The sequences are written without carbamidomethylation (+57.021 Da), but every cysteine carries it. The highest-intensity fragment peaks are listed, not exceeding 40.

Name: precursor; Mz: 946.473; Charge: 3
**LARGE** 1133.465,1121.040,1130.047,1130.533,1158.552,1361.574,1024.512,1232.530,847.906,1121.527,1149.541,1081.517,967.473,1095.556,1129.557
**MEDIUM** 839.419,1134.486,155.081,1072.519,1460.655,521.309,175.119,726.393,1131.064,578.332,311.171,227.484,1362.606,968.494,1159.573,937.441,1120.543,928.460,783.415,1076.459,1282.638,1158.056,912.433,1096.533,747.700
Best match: GLTGPIGPPGPAGAP[+15.9949]GDKGEAGPSGPAGPTGAR
P(correct): 35%
Other contenders: none of these, 65%
Observed mass: 2836.397 Da
Assigned peaks: 175.119: y1 | 726.393: y8 | 783.415: y9 | 1024.512: y12 | 1095.556: y13 | 847.906: y19^2 | 1121.527: y26^2 | 311.171: b4-18 | 521.309: b6-18 | 578.332: b7-18 | 1096.533: b26-17^2

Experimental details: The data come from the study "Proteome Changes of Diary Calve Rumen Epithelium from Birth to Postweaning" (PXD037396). The sample was taken from Bos taurus. Experimental condition: strain: Holstein; material: rumen epithelium. Protease for the digest: trypsin. Mass spectrometer Q Exactive HF, fragmentation HCD.